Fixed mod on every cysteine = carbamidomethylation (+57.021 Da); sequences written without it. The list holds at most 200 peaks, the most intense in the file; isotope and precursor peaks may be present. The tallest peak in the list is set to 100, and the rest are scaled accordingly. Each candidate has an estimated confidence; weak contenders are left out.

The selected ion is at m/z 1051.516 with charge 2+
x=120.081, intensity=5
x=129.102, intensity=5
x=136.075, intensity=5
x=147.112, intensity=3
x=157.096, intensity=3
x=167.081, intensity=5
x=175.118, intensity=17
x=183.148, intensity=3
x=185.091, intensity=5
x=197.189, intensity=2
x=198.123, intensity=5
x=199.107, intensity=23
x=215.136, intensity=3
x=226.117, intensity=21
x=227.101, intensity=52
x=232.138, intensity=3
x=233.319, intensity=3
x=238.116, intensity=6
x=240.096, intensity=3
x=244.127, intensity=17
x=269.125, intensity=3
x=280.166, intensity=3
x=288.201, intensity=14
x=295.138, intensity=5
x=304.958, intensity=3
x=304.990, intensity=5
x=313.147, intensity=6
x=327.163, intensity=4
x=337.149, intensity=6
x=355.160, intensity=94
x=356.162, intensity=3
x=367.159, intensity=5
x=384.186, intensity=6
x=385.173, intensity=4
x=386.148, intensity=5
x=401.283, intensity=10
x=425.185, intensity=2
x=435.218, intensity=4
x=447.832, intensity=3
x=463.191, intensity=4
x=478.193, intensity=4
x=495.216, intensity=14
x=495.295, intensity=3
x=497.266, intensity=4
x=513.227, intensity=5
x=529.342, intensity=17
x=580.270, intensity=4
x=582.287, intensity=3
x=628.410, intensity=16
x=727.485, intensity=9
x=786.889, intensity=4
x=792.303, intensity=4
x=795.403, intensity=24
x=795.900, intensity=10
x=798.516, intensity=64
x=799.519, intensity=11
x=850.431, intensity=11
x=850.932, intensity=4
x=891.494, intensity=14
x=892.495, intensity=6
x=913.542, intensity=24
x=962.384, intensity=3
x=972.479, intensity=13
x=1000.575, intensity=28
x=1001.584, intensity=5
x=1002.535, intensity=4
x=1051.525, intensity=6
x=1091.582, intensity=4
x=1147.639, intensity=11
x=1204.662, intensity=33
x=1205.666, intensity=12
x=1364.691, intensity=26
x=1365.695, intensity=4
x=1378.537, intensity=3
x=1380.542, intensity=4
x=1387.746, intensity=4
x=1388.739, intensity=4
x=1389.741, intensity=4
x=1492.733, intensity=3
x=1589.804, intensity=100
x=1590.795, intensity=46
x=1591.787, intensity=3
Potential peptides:
* GTPEQPQCGFSN[+0.9840]AVVQILR | 99%
Calculated mass: 2101.0262 Da | Explained intensity: 81% | Backbone bonds with an ion: 15 of 18 | Protein: Glutaredoxin-related protein 5, mitochondrial (Glrx5, Q80Y14) | Species: Mus musculus | Stretches of unproven order: G1-T2, P3-E4, P6-Q7
Fragment ions:
imm(F): 120.081
y1: 175.118
internal QP-CO: 198.123
internal TP: 199.107
internal QP: 226.117
internal PE: 227.101
b3-H2O: 238.116
y2: 288.201
internal PEQ-H2O: 337.149
internal PEQ: 355.160
internal PEQ iso1: 356.162
b4-H2O: 367.159
b4: 385.173
internal PQC: 386.148
y3: 401.283
b5-H2O: 495.216
b5: 513.227
y4: 529.342
internal PEQPQ: 580.270
y5: 628.410
y6: 727.485
y14-NH3++: 786.889
y14++: 795.403
y14++ iso1: 795.900
y7: 798.516
y7 iso1: 799.519
y15-H2O++: 850.431
y15-H2O++ iso1: 850.932
y8: 913.542
y17++: 972.479
y9: 1000.575
y9 iso1: 1001.584
y10: 1147.639
y11: 1204.662
y11 iso1: 1205.666
y12: 1364.691
y12 iso1: 1365.695
y14: 1589.804
y14 iso1: 1590.795
y14 iso2: 1591.787

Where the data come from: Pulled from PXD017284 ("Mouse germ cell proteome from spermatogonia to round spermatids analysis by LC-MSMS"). This sample is of Mus musculus origin. Conditions of this sample: material: male germ cells; fraction: fraction 2. Protease for the digest: trypsin. The fragmentation method was HCD, and the measurements were made on Q Exactive HF.